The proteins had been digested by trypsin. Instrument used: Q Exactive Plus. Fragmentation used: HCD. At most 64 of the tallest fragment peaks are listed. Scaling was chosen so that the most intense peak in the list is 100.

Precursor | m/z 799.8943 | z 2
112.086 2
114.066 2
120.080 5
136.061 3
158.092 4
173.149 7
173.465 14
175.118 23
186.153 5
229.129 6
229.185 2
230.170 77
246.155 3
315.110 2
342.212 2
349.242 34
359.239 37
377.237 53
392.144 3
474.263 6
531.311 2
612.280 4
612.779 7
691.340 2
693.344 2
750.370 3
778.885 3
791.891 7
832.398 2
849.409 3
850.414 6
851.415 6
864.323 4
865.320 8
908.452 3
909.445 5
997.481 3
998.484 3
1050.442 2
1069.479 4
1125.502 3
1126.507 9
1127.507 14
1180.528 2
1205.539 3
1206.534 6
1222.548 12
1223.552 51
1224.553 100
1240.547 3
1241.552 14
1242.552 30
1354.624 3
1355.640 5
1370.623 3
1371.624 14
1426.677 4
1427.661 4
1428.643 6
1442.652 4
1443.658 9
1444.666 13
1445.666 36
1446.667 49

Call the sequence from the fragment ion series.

The precursor appears at m/z 799.8943 with charge 2+; its neutral mass is 1597.774 Da.

From a start of water plus a proton (19.018), the y ions read from the C-terminal end:
y1 175.118: +156.100 = R
y2 246.155: +71.037 = A
y3 359.239: +113.084 = L/I
y4 474.263: +115.024 = D
y6 750.370: +276.107 = possibly E + F
y7 851.415: +101.045 = T
y8 908.452: +57.037 = G
y? 1222.548: +314.096 = a stretch that the mass alone does not identify
Taking the last y ion from MH+ leaves 376.23 = F with the terminal +229.16

Take a proton (1.007) as the start and read the b series from the N-terminus:
b1 377.237: +376.230 = F with the terminal +229.16
b3 531.311: +154.074 = possibly G + P
b4 691.340: +160.029 = C(+57.02)
b6 849.409: +158.069 = possibly A + S, or G + T
b? 1240.547: +391.138 = a stretch that the mass alone does not identify
From the last b ion to the whole peptide (MH+, less water): 340.22 = a stretch that the mass alone does not identify

Reading, N- to C-terminus: [TMT6plex]-F{154.074}C[Carbamidomethyl]GT{276.107}DLAR (unresolved stretches are given as masses). L is written for L/I.

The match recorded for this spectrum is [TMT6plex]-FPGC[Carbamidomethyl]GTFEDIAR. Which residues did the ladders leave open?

PG accounts for the 154.074 gap (calc. 154.074).
FE accounts for the 276.107 gap (calc. 276.111).
The whole peptide comes to 1597.776 Da, against 1597.774 measured.

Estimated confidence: 99%
Peak annotations:
230.170 tag ion
377.237 b1
359.239 y3
349.242 a1
175.118 y1
1222.548 y11
474.263 y4
851.415 y7
229.129 y2-NH3
120.080 imm(F)
158.092 y1-NH3
750.370 y6
908.452 y8
246.155 y2
849.409 b6
392.144 internal FED
1240.547 b9
531.311 b3
342.212 y3-NH3
691.340 b4
112.086 imm(R-NH3)
315.110 internal PGC[Carbamidomethyl]